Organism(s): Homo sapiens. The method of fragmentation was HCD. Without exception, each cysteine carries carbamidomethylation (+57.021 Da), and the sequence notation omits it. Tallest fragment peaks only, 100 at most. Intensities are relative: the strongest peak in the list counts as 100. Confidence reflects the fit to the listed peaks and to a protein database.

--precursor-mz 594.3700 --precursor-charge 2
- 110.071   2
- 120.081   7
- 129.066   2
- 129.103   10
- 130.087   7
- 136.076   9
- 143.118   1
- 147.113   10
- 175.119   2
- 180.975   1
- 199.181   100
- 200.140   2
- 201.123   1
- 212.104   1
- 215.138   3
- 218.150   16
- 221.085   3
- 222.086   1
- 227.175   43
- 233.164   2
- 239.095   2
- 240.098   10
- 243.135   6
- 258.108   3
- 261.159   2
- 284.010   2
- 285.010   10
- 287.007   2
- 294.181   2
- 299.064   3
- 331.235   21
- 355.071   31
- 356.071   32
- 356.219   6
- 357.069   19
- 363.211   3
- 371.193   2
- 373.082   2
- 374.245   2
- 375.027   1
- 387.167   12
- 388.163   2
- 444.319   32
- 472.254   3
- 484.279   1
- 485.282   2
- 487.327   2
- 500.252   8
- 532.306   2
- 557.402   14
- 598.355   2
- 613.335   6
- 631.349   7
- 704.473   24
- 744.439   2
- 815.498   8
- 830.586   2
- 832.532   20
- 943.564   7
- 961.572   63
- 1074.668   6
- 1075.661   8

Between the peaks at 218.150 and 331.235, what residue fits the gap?
Observed difference: 113.085. Matching residue: leucine or isoleucine (L/I). Residue mass: 113.084.

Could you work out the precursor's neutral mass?
1186.725 Da, where the mass equals 2 times (m/z − 1.00728).

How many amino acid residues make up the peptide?
10 residues long.

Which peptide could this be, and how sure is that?
LLEQFILLAK
Estimated probability: 90%

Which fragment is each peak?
{"147.11": "y1", "218.15": "y2", "331.24": "y3", "444.32": "y4", "557.40": "y5", "704.47": "y6", "832.53": "y7", "961.57": "y8", "1074.67": "y9", "227.18": "b2", "356.22": "b3", "484.28": "b4", "631.35": "b5", "744.44": "b6", "129.10": "y1-H2O", "130.09": "y1-NH3", "200.14": "y2-H2O", "201.12": "y2-NH3", "815.50": "y7-NH3", "943.56": "y8-H2O", "613.34": "b5-H2O", "199.18": "a2", "215.14": "internal LE-CO", "233.16": "internal FI-CO", "240.10": "internal EQ-H2O", "243.14": "internal LE", "258.11": "internal EQ", "261.16": "internal FI", "371.19": "internal LEQ", "374.25": "internal FIL", "487.33": "internal FILL", "120.08": "imm(F)"}

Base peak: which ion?
At m/z 199.181 the ion is a2, which denotes the first 2 residues (LL), charge 1+, minus CO.

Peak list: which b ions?
b2, b3, b4, b5 and b6.

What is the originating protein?
COP9 signalosome complex subunit 7b (COPS7B, Q9H9Q2), residues 11 to 20.

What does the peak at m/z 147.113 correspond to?
The peak at m/z 147.113 comes from y1, that is, the last residue (K), charge 1+.